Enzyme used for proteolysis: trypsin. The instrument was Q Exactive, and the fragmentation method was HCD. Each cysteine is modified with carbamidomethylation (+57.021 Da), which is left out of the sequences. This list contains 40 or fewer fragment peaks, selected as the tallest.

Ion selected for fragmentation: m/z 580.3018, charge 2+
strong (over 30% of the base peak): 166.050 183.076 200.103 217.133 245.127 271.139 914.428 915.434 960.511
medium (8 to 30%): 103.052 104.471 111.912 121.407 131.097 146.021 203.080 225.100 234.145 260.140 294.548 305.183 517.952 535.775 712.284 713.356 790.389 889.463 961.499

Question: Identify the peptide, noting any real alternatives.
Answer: AQAVENELASK (0.99)

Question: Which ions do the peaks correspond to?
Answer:
y2 234.15
y3 305.18
y7 790.39
y8 889.46
y9 960.51
b2 200.10
b3 271.14
y10-18^2+ 535.78
b2-17 183.08